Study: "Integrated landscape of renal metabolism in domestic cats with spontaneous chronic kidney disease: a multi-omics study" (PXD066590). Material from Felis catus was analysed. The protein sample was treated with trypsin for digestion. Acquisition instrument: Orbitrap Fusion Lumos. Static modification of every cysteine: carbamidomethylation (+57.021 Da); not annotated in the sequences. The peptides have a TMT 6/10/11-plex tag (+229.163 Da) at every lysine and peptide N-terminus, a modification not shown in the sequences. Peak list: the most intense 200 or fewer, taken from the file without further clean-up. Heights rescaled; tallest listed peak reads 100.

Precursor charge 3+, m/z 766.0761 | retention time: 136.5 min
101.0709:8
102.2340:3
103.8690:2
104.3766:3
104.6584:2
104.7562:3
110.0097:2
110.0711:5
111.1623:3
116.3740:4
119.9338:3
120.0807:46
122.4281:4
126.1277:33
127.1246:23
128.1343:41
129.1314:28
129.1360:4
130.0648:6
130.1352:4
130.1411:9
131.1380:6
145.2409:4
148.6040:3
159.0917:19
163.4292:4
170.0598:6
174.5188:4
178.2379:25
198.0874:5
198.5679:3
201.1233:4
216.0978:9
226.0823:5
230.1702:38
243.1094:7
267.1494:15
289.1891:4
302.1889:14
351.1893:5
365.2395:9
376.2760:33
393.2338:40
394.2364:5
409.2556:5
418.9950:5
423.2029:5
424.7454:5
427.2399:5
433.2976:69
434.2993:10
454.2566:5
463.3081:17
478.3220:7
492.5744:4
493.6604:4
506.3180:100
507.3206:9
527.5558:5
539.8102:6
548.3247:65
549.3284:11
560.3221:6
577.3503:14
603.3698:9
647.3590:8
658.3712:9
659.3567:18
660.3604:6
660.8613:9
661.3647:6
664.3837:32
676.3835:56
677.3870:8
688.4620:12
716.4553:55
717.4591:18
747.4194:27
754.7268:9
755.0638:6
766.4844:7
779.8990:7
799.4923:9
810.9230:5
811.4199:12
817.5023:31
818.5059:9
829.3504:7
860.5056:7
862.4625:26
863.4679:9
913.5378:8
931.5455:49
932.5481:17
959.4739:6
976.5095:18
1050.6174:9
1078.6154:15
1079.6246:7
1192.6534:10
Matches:
#1 YLPITNFNQNWQDGK - 0.99
Calculated monoisotopic mass: 2295.2054 Da; Precursor error: +0.5 ppm; Backbone bonds with an ion: 14 of 14; Protein: Calponin-homology (CH) domain-containing protein (FLNB, A0ABI7YC43); Location: 155-169; Protein's organism: Felis catus; Termini: one end was not made by the enzyme
Assignments: immonium Q (101.0709); immonium F (120.0807); reporter (126.1277); reporter (127.1246); reporter (128.1343); reporter (129.1314); reporter (129.1360); reporter (130.1352); reporter (130.1411); reporter (131.1380); immonium W (159.0917); int. TN-H2O (198.0874); int. TN (216.0978); intact tag (230.1702); int. NQ (243.1094); a1 (365.2395); y1 (376.2760); b1 (393.2338); b1 M+1 (394.2364); y2 (433.2976); y2 M+1 (434.2993); a2 (478.3220); b2 (506.3180); b2 M+1 (507.3206); y3 (548.3247); y3 M+1 (549.3284); b3 (603.3698); y4-H2O (658.3712); y4-NH3 (659.3567); y4-NH3 M+1 (660.3604); y4-NH3 M+2 (661.3647); y4 (676.3835); y4 M+1 (677.3870); a4 (688.4620); b4 (716.4553); b4 M+1 (717.4591); b5-H2O (799.4923); b5 (817.5023); b5 M+1 (818.5059); y5 (862.4625); y5 M+1 (863.4679); b6-H2O (913.5378); b6 (931.5455); b6 M+1 (932.5481); y6-NH3 (959.4739); y6 (976.5095); a7 (1050.6174); b7 (1078.6154); b7 M+1 (1079.6246); b8 (1192.6534)